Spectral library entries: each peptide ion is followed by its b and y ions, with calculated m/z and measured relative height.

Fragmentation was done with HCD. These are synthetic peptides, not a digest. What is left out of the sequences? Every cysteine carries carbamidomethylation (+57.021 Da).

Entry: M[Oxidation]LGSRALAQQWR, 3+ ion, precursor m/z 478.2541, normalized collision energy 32
> 175.119  16 (y1)
> 245.132  3 (y3²⁺)
> 261.127  2 (b2)
> 361.198  7 (y2)
> 436.741  2 (y7²⁺)
> 489.257  11 (y3)
> 514.791  2 (y8²⁺)
> 558.307  8 (y9²⁺)
> 561.281  3 (b5)
> 586.818  100 (y10²⁺)
> 617.315  12 (y4)
> 632.318  3 (b6)
> 643.360  30 (y11²⁺)
> 688.353  11 (y5)
> 801.437  4 (y6)
> 872.474  5 (y7)

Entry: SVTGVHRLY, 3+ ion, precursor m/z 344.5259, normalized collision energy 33
> 182.081  10 (y1)
> 187.108  9 (b2)
> 294.666  59 (y4²⁺)
> 295.165  21 (y2)
> 344.200  10 (y5²⁺)
> 372.711  18 (y6²⁺)
> 423.235  10 (y7²⁺)
> 451.266  33 (y3)
> 588.325  100 (y4)
> 687.394  18 (y5)
> 744.415  33 (y6)
> 845.463  7 (y7)

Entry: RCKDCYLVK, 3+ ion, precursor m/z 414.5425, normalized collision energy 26
> 147.113  100 (y1)
> 223.121  1 (b3²⁺)
> 246.181  25 (y2)
> 280.634  39 (b4²⁺)
> 317.139  18 (b2)
> 341.683  2 (y5²⁺)
> 359.265  17 (y3)
> 360.649  18 (b5²⁺)
> 399.197  2 (y6²⁺)
> 442.181  76 (b6²⁺)
> 445.234  22 (b3)
> 463.244  3 (y7²⁺)
> 498.723  84 (b7²⁺)
> 522.329  22 (y4)
> 543.260  5 (y8²⁺)
> 548.257  32 (b8²⁺)
> 560.261  27 (b4)
> 682.359  17 (y5)
> 720.292  8 (b5)
> 797.386  8 (y6)
> 883.355  13 (b6)
> 996.439  16 (b7)

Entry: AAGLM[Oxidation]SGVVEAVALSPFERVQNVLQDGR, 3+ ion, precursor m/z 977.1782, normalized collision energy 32
> 143.081  11 (b2)
> 175.119  7 (y1)
> 200.103  50 (b3)
> 232.140  83 (y2)
> 238.117  2 (y4²⁺)
> 313.187  26 (b4)
> 460.222  16 (b5)
> 465.244  2 (y8²⁺)
> 475.226  2 (y4)
> 547.254  4 (b6)
> 588.310  4 (y5)
> 592.828  9 (y10²⁺)
> 604.276  7 (b7)
> 657.350  2 (y11²⁺)
> 687.378  2 (y6)
> 703.344  12 (b8)
> 779.410  17 (y13²⁺)
> 801.421  2 (y7)
> 802.413  5 (b9)
> 822.926  26 (y14²⁺)
> 879.468  17 (y15²⁺)
> 914.987  41 (y16²⁺)
> 929.480  3 (y8)
> 931.455  3 (b10)
> 964.521  30 (y17²⁺)
> 1000.040  45 (y18²⁺)
> 1001.027  20 (b20²⁺)
> 1002.492  2 (b11)
> 1028.548  3 (y9)
> 1064.561  68 (y19²⁺)
> 1065.057  74 (b21²⁺)
> 1101.561  1 (b12)
> 1114.095  100 (y20²⁺)
> 1163.629  24 (y21²⁺)
> 1172.598  1 (b13)
> 1184.649  3 (y10)
> 1192.140  51 (y22²⁺)
> 1228.154  1 (b24²⁺)
> 1235.656  81 (y23²⁺)
> 1309.174  26 (y24²⁺)
> 1365.716  1 (y25²⁺)
> 1394.227  3 (y26²⁺)

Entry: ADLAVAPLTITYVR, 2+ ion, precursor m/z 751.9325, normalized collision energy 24
> 175.119  1 (y1)
> 187.071  1 (b2)
> 274.187  1 (y2)
> 300.155  26 (b3)
> 371.193  36 (b4)
> 437.251  1 (y3)
> 470.261  30 (b5)
> 481.787  7 (y8²⁺)
> 517.306  4 (y9²⁺)
> 538.298  3 (y4)
> 541.298  21 (b6)
> 566.840  1 (y10²⁺)
> 602.358  1 (y11²⁺)
> 638.351  1 (b7)
> 651.382  3 (y5)
> 658.900  1 (y12²⁺)
> 751.435  1 (b8)
> 752.430  5 (y6)
> 852.483  1 (b9)
> 865.514  2 (y7)
> 962.567  100 (y8)
> 965.567  1 (b10)
> 1033.604  64 (y9)
> 1066.614  1 (b11)
> 1132.672  22 (y10)
> 1203.710  6 (y11)
> 1316.794  1 (y12)

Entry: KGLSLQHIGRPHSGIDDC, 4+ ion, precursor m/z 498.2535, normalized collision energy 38
> 179.048  100 (y1)
> 186.124  3 (b2)
> 294.075  9 (y2)
> 299.208  3 (b3)
> 312.187  1 (b9³⁺)
> 382.724  8 (b7²⁺)
> 386.240  3 (b4)
> 439.266  2 (b8²⁺)
> 442.258  3 (b12³⁺)
> 471.269  2 (b13³⁺)
> 490.276  8 (b14³⁺)
> 499.324  5 (b5)
> 527.971  1 (b15³⁺)
> 545.828  2 (b10²⁺)
> 566.313  3 (b16³⁺)
> 602.297  1 (y16³⁺)
> 604.655  2 (b17³⁺)
> 627.382  9 (b6)
> 662.883  3 (b12²⁺)
> 706.399  2 (b13²⁺)
> 734.910  5 (b14²⁺)
> 764.441  6 (b7)

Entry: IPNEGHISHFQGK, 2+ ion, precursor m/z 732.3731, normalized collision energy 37
> 147.113  20 (y1)
> 204.134  81 (y2)
> 211.144  26 (b2)
> 332.193  52 (y3)
> 477.251  14 (y8²⁺)
> 479.261  67 (y4)
> 493.246  15 (b9²⁺)
> 616.320  40 (y5)
> 627.305  23 (y11²⁺)
> 648.310  54 (b6)
> 675.831  73 (y12²⁺)
> 703.352  100 (y6)
> 761.394  20 (b7)
> 816.436  41 (y7)
> 953.495  32 (y8)
> 1010.517  40 (y9)
> 1139.559  28 (y10)
> 1253.602  34 (y11)

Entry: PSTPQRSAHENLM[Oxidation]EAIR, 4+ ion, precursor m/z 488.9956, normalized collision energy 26
> 175.119  10 (y1)
> 185.092  8 (b2)
> 288.203  7 (y2)
> 318.163  9 (y5²⁺)
> 321.498  6 (b9³⁺)
> 334.180  1 (b6²⁺)
> 359.240  20 (y3)
> 364.512  9 (b10³⁺)
> 374.705  15 (y6²⁺)
> 402.527  69 (b11³⁺)
> 431.726  1 (y7²⁺)
> 440.221  39 (b12³⁺)
> 481.744  25 (b9²⁺)
> 488.283  58 (y4)
> 496.247  2 (y8²⁺)
> 511.251  4 (b5)
> 532.247  8 (b14³⁺)
> 546.265  16 (b10²⁺)
> 556.614  27 (y14³⁺)
> 590.297  35 (y15³⁺)
> 603.286  48 (b11²⁺)
> 619.307  100 (y16³⁺)
> 635.318  39 (y5)
> 659.829  17 (b12²⁺)
> 733.346  6 (b13²⁺)
> 748.402  13 (y6)
> 797.868  2 (b14²⁺)
> 825.421  5 (b8)
> 833.386  4 (b15²⁺)
> 834.418  12 (y14²⁺)
> 862.445  7 (y7)
> 991.488  2 (y8)

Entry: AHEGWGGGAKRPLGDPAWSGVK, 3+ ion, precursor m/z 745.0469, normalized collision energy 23
> 147.113  1 (y1)
> 209.103  1 (b2)
> 303.203  1 (y3)
> 338.146  1 (b3)
> 395.167  1 (b4)
> 554.276  1 (b11²⁺)
> 581.247  1 (b5)
> 745.368  100 (b15²⁺)
> 826.947  1 (y17²⁺)
> 829.413  1 (b17²⁺)
> 916.452  1 (y9)
> 919.987  1 (y18²⁺)
> 948.497  1 (y19²⁺)
> 1013.019  3 (y20²⁺)
> 1044.014  1 (b21²⁺)

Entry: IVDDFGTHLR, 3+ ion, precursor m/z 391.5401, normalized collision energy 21
> 175.119  4 (y1)
> 213.135  1 (y3²⁺)
> 213.160  12 (b2)
> 263.658  1 (y4²⁺)
> 288.203  4 (y2)
> 292.169  3 (y5²⁺)
> 328.187  1 (b3)
> 365.703  25 (y6²⁺)
> 423.217  13 (y7²⁺)
> 425.262  6 (y3)
> 443.209  1 (b8²⁺)
> 443.214  1 (b4)
> 480.730  100 (y8²⁺)
> 499.751  1 (b9²⁺)
> 526.310  5 (y4)
> 530.265  54 (y9²⁺)
> 583.331  18 (y5)
> 730.399  6 (y6)
> 845.426  3 (y7)
> 885.410  1 (b8)
> 960.453  2 (y8)